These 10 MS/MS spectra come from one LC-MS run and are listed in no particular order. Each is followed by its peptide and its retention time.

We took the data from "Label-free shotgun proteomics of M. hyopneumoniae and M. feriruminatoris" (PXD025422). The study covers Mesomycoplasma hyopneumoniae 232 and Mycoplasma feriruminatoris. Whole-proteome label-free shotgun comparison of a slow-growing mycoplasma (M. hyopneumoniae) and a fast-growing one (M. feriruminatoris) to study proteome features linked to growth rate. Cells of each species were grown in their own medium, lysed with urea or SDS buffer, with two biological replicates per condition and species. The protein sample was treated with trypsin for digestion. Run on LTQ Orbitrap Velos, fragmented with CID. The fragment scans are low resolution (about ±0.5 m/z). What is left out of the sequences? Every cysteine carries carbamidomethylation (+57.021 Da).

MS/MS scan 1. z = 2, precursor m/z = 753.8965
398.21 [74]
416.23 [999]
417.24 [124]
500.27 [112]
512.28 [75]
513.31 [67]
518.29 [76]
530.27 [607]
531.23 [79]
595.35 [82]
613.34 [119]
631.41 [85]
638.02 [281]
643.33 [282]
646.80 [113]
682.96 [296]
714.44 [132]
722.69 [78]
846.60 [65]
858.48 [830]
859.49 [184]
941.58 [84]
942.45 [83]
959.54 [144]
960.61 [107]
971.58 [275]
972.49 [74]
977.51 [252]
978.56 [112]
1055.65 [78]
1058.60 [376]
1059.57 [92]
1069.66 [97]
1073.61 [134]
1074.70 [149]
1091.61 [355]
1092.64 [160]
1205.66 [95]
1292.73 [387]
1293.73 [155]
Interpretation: TISFSLTNLNPGDK
Confidence in the match: 99%
Matched peaks:
y4-H2O 398.21
y4 416.23
y4 iso1 417.24
y5-H2O 512.28
b5-H2O 518.29
y5 530.27
y5 iso1 531.23
b6-H2O 631.41
y12-H2O^2 638.02
y6 643.33
y12^2 646.80
b8-H2O 846.60
y8 858.48
y8 iso1 859.49
b9-H2O 959.54
b9-H2O iso1 960.61
y9 971.58
y9 iso1 972.49
b9 977.51
b9 iso1 978.56
y10 1058.60
y10 iso1 1059.57
b10-H2O 1073.61
b10 1091.61
b10 iso1 1092.64
y11 1205.66
y12 1292.73
y12 iso1 1293.73
Eluted at 82.1 min

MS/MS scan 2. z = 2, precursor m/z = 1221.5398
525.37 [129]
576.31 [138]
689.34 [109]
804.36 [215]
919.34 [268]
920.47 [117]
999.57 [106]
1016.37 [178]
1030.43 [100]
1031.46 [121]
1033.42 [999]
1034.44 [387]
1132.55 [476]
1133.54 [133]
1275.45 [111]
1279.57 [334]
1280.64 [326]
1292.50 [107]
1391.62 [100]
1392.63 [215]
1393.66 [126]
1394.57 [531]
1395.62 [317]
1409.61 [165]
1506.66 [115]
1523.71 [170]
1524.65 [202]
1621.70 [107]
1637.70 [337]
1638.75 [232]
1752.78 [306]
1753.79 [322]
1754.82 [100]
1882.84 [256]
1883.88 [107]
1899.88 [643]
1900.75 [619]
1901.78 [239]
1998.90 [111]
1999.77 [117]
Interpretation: ENSLVFDNEDFVNDDLNNSNK
Confidence in the match: 99%
Matched peaks:
b5-H2O 525.37
y5 576.31
y6 689.34
y7 804.36
y8 or b8 919.34
y9-NH3 1016.37
b9-H2O 1030.43
b9-NH3 1031.46
y9 1033.42
y9 iso1 1034.44
y10 1132.55
y10 iso1 1133.54
y11 1279.57
y11 iso1 1280.64
b11-H2O 1292.50
b12-H2O 1391.62
b12-NH3 1392.63
b12-NH3 iso1 1393.66
y12 1394.57
y12 iso1 1395.62
b12 1409.61
b13-NH3 or y13-NH3 1506.66
y13 or b13 1523.71
b14-NH3 1621.70
y14 1637.70
y15 1752.78
y16-NH3 1882.84
y16-NH3 iso1 1883.88
y16 1899.88
y16 iso1 1900.75
y17 1998.90
y17 iso1 1999.77
Eluted at 81.8 min

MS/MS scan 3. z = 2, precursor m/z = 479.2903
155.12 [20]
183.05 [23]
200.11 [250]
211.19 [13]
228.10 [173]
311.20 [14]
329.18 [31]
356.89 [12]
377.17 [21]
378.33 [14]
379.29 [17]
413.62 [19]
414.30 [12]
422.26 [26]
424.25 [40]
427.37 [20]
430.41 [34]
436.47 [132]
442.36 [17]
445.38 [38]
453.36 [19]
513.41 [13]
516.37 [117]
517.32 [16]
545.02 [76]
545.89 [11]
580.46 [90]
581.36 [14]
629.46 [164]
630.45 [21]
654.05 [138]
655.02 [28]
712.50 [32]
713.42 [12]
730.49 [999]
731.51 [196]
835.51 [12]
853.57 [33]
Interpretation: NITLANIAK
Confidence in the match: 99%
Matched peaks:
a2 or y2-H2O 200.11
b2-NH3 211.19
b2 228.10
b3 329.18
y8^2 422.26
b4-H2O 424.25
y4 445.38
y5 516.37
y5 iso1 517.32
y6 629.46
y6 iso1 630.45
y7 730.49
y7 iso1 731.51
Eluted at 60.4 min

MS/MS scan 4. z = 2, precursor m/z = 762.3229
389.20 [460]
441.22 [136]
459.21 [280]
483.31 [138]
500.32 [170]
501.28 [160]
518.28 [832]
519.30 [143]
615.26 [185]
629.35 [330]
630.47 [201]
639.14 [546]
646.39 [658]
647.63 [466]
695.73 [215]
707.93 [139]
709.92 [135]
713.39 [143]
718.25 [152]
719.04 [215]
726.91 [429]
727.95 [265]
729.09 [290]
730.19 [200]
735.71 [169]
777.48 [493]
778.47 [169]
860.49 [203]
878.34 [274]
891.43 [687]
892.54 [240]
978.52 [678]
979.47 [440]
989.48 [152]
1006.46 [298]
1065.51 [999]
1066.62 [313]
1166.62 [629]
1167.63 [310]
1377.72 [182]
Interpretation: DNQTSSNMQENQK
Confidence in the match: 99%
Matched peaks:
y3 389.20
b4-H2O 441.22
b4 459.21
y4-H2O 500.32
y4 518.28
y4 iso1 519.30
b6-H2O 615.26
y5-NH3 629.35
y5 646.39
y6 777.48
y6 iso1 778.47
b8 878.34
y7 891.43
y7 iso1 892.54
y8 978.52
y8 iso1 979.47
b9-NH3 989.48
b9 1006.46
y9 1065.51
y9 iso1 1066.62
y10 1166.62
y10 iso1 1167.63
b12 1377.72
Eluted at 14.4 min

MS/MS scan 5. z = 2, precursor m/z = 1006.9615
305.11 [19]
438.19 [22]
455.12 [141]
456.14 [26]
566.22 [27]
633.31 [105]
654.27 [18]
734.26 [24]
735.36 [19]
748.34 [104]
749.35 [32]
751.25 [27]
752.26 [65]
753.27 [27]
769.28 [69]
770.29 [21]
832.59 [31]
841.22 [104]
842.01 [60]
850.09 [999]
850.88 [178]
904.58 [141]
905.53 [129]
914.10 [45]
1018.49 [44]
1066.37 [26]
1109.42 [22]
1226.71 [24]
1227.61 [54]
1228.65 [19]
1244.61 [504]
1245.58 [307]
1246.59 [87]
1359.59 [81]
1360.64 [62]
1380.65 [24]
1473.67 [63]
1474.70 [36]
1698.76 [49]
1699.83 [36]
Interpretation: GEQPQNDPENGVDSQLSAK
Confidence in the match: 99%
Matched peaks:
y3 305.11
y6 633.31
b6 654.27
y7 748.34
y7 iso1 749.35
b7-H2O 751.25
b7-NH3 752.26
b7-NH3 iso1 753.27
b7 769.28
b7 iso1 770.29
y16^2 850.09
y9 904.58
y17^2 914.10
y10 1018.49
b10 1109.42
y12-H2O 1226.71
y12-NH3 1227.61
y12-NH3 iso1 1228.65
y12 1244.61
y12 iso1 1245.58
y13 1359.59
y13 iso1 1360.64
b13 1380.65
y14 1473.67
y14 iso1 1474.70
y16 1698.76
y16 iso1 1699.83
Eluted at 44.4 min

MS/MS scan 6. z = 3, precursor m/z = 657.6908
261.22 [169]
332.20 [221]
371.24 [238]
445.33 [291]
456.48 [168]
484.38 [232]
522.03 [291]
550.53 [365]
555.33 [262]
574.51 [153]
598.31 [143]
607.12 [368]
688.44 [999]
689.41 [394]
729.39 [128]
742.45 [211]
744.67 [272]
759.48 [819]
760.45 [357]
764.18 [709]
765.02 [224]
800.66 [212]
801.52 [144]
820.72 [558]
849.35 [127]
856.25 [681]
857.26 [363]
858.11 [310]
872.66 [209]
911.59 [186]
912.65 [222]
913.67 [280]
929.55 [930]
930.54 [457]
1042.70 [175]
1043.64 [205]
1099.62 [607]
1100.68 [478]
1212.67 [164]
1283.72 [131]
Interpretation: WALIATGSELGLANEIANK
Confidence in the match: 99%
Matched peaks:
y2 261.22
y3 332.20
b3 371.24
y4 445.33
b9-H2O^2 or y9-H2O^2 456.48
b4 484.38
y10^2 or b10^2 522.03
b11^2 550.53
b5 555.33
y5 574.51
b12^2 607.12
y6 688.44
y6 iso1 689.41
y7-NH3 742.45
y15^2 744.67
y7 759.48
y7 iso1 760.45
b15^2 764.18
b16^2 820.72
b17^2 856.25
y8 872.66
b9-H2O or y9-H2O 911.59
y9 or b9 929.55
y10 or b10 1042.70
b11 1099.62
b11 iso1 1100.68
b12 1212.67
b13 1283.72
Eluted at 97.1 min

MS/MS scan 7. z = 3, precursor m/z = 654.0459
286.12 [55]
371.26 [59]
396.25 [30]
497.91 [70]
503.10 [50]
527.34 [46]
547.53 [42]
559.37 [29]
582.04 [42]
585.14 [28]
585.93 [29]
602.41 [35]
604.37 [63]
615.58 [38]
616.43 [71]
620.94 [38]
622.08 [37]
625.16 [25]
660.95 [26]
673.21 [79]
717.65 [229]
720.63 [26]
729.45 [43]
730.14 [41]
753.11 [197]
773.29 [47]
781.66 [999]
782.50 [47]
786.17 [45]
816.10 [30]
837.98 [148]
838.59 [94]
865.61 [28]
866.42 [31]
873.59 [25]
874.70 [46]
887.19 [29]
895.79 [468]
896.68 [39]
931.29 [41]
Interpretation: GLDIGAINLVHQIILDQK
Confidence in the match: 99%
Matched peaks:
b3 286.12
b6 527.34
y9^2 547.53
y11^2 660.95
y12^2 717.65
y13^2 753.11
y14^2 781.66
b15^2 786.17
y15^2 837.98
y16^2 895.79
Eluted at 108.7 min

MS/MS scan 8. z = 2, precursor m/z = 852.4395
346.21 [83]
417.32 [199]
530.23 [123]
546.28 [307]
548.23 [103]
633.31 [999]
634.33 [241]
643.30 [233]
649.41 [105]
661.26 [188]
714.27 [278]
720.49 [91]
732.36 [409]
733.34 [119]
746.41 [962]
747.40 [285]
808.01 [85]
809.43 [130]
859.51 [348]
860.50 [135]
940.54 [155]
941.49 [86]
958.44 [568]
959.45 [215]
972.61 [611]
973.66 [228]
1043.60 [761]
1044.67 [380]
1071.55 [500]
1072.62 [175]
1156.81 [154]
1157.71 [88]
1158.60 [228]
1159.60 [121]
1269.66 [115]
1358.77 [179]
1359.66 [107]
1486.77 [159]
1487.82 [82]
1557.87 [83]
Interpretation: SDTDEIAIIISEAQAK
Confidence in the match: 99%
Matched peaks:
y3 346.21
y4 417.32
b5-H2O 530.23
y5 546.28
b5 548.23
y6 633.31
y6 iso1 634.33
b6-H2O 643.30
b6 661.26
b7-H2O 714.27
b7 732.36
b7 iso1 733.34
y7 746.41
y7 iso1 747.40
y8 859.51
y8 iso1 860.50
b9-H2O 940.54
b9-H2O iso1 941.49
b9 958.44
b9 iso1 959.45
y9 972.61
y9 iso1 973.66
y10 1043.60
y10 iso1 1044.67
b10 1071.55
b10 iso1 1072.62
y11 1156.81
y11 iso1 1157.71
b11 1158.60
b11 iso1 1159.60
b12-H2O 1269.66
b13 1358.77
b13 iso1 1359.66
b14 1486.77
b14 iso1 1487.82
b15 1557.87
Eluted at 95.4 min

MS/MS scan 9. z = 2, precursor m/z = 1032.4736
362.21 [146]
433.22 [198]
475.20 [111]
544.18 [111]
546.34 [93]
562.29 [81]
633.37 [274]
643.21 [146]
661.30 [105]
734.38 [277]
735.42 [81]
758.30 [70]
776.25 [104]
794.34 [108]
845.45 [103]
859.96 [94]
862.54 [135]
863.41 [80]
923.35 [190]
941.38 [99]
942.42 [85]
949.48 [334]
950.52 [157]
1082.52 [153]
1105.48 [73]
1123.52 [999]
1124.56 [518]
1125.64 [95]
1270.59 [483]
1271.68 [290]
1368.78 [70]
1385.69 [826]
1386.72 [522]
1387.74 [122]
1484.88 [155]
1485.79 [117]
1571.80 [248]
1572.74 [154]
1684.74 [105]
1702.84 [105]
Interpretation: ETDFSVDFSSSQTSLASQK
Confidence in the match: 99%
Matched peaks:
y3 362.21
y4 433.22
b4-H2O 475.20
y5 546.34
b5-H2O or y11^2 562.29
y6 633.37
b6-H2O 661.30
y7 734.38
y7 iso1 735.42
b7-H2O 776.25
b7 794.34
y8-NH3 845.45
y16^2 859.96
y8 862.54
y8 iso1 863.41
b8-H2O 923.35
b8 941.38
y9 949.48
y9 iso1 950.52
y11-H2O 1105.48
y11 1123.52
y11 iso1 1124.56
y12 1270.59
y12 iso1 1271.68
y13-NH3 1368.78
y13 1385.69
y13 iso1 1386.72
y14 1484.88
y14 iso1 1485.79
y15 1571.80
y15 iso1 1572.74
b16-H2O 1684.74
b16 1702.84
Eluted at 72.3 min

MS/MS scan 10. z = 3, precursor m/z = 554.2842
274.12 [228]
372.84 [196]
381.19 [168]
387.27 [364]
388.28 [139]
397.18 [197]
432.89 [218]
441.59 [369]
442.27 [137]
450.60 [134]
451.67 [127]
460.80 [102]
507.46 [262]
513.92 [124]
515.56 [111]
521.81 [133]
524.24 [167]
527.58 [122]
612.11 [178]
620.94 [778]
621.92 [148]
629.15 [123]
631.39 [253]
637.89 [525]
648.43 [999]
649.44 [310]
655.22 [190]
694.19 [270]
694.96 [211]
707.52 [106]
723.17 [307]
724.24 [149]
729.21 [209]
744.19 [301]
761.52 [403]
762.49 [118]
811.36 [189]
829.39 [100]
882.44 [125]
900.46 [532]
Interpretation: YQESFSSALNFLVR
Confidence in the match: 99%
Matched peaks:
y2 or b2-H2O 274.12
y3 387.27
b9^2 507.46
y11^2 620.94
y5-NH3 631.39
b11^2 637.89
y5 648.43
y5 iso1 649.44
b5 655.22
b13^2 744.19
y6 761.52
y6 iso1 762.49
b7-H2O 811.36
b7 829.39
b8 900.46
Eluted at 102.0 min